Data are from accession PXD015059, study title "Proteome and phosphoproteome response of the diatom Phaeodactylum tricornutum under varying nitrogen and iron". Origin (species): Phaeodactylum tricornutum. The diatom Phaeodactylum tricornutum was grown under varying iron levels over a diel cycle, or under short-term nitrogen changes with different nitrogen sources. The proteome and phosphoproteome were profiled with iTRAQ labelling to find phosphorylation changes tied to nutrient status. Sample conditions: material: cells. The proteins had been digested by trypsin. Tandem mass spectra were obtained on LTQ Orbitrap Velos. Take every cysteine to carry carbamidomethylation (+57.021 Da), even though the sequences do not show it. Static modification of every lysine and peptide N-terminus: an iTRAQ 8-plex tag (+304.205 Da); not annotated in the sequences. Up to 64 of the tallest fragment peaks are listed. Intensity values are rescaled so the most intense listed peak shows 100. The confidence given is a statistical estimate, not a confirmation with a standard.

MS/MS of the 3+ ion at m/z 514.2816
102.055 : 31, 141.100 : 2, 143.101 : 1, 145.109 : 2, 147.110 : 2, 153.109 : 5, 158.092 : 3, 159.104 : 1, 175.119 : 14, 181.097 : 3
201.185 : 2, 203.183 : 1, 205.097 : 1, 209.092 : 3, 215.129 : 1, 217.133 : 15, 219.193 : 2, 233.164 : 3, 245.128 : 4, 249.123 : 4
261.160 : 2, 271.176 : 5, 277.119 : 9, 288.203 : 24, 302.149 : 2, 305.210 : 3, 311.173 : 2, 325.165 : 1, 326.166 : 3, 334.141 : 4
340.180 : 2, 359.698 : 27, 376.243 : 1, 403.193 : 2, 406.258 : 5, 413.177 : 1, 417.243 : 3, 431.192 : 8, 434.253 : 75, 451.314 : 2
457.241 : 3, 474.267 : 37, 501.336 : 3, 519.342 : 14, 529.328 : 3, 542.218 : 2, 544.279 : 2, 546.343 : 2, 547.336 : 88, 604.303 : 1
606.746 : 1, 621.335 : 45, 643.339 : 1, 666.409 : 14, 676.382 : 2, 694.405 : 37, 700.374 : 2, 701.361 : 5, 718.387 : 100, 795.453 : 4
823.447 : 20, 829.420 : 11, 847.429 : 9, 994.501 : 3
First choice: ELFEPFGEIR [0.99]
Mods: only the fixed ones
Elemental formula: C65[13C]7H109N16[15N]O20
Error: -0.7 ppm
Share of listed intensity explained: 93%
Bonds covered: 9 of 9
Protein: RRM domain-containing protein (PHATRDRAFT_42828, B7FPP7)
Protein's organism: Phaeodactylum tricornutum
Observed mass: 1539.823 Da
Order not fixed by the main ion series: none
Peak labels: imm(E) at 102.06, y1-NH3 at 158.09, y1 at 175.12, int. FG at 205.10, int. PF-CO at 217.13, int. LF-CO at 233.16, int. PF at 245.13, int. FE-CO at 249.12, int. LF at 261.16, y2-NH3 at 271.18, int. FE at 277.12, y2 at 288.20, int. PFG at 302.15, whole tag at 305.21, y5++ at 311.17, int. FGE at 334.14, y6++ at 359.70, a1 at 406.26, y3 at 417.24, int. EPFG at 431.19, b1 at 434.25, y4-NH3 at 457.24, y4 at 474.27, a2 at 519.34, b2-H2O at 529.33, int. PFGEI at 544.28, b2 at 547.34, y5-NH3 at 604.30, y5 at 621.34, a3 at 666.41, b3 at 694.41, y6-H2O at 700.37, y6-NH3 at 701.36, y6 at 718.39, a4 at 795.45, b4 at 823.45, y7-H2O at 829.42, y7 at 847.43, y8 at 994.50